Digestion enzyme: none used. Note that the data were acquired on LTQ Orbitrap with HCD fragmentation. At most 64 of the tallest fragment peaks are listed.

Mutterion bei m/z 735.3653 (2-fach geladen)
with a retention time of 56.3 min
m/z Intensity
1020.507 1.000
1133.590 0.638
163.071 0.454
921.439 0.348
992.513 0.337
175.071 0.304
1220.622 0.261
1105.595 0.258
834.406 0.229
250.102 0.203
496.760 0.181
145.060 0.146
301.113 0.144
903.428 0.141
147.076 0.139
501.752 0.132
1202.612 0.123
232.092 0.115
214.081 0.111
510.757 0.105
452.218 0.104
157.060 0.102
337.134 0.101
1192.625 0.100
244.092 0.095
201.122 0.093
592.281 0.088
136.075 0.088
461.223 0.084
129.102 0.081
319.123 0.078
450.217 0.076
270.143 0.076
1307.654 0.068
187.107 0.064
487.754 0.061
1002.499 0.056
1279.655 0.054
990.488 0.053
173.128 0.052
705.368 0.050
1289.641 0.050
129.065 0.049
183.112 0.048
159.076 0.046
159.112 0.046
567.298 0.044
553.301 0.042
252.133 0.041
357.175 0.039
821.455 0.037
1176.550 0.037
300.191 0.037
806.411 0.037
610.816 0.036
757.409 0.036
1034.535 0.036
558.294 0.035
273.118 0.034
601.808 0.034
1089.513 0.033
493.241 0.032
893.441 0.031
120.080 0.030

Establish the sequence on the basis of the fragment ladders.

The precursor is at m/z 735.3653, its charge is 2+, and its neutral mass is 1468.716 Da.

Beginning at water plus a proton (19.018), read the y ions from the C-terminus:
y2 163.071: +144.053 = a gap that could be G + S
y3 250.102: +87.031 = S
y4 337.134: +87.032 = S
y5 450.217: +113.083 = L/I
y 1034.535: +584.318 = a gap (residues unknown)
Difference between MH+ and the last y ion: 435.19 = a gap (residues unknown)

The b ions, taken from the N-terminus, build up from a proton (1.007):
b2 159.076: +158.069 = a gap that could be A + S, or G + T
b3 273.118: +114.042 = N
b5 592.281: +319.163 = a gap that could be R + Y
b6 705.368: +113.087 = L/I
b7 834.406: +129.038 = E
b8 921.439: +87.033 = S
b9 1020.507: +99.068 = V
b10 1133.590: +113.083 = L/I
b11 1220.622: +87.032 = S
b12 1307.654: +87.032 = S
MH+ less water exceeds the last b ion by 144.06, corresponding to a gap that could be G + S

From b 273.118, y 1034.535 and the neutral mass: 163.08 = Y
From b 592.281, y 1034.535 and the neutral mass: 156.09 = R

Reading, N- to C-terminus: {158.069}NYRLESVLSS{144.053} (unresolved stretches are given as masses). Each L may be isoleucine.

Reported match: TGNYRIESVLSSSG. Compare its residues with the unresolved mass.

TG weighs 158.069, for the gap of 158.069.
SG weighs 144.053, for the gap of 144.053.
The peptide's calculated mass is 1468.716 Da.

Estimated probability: 99%
Peaks accounted for: 163.071: y2, 250.102: y3, 337.134: y4, 450.217: y5, 1034.535: y10, 159.076: b2, 273.118: b3, 592.281: b5, 705.368: b6, 834.406: b7, 921.439: b8, 461.223: b8++, 1020.507: b9, 510.757: b9++, 1133.590: b10, 567.298: b10++, 1220.622: b11, 610.816: b11++, 1307.654: b12, 145.060: y2-H2O, 232.092: y3-H2O, 319.123: y4-H2O, 903.428: b8-H2O, 452.218: b8-H2O++, 1002.499: b9-H2O, 501.752: b9-H2O++, 558.294: b10-H2O++, 1202.612: b11-H2O, 601.808: b11-H2O++, 1289.641: b12-H2O, 806.411: a7, 893.441: a8, 992.513: a9, 1105.595: a10, 1192.625: a11, 1279.655: a12, 147.076: internal-SS-CO, 157.060: internal-SS-H2O, 159.112: internal-SV-CO, 173.128: internal-LS-CO, 175.071: internal-SS, 183.112: internal-LS-H2O, 187.107: internal-SV, 201.122: internal-LS, 300.191: internal-SVL, 136.075: imm Y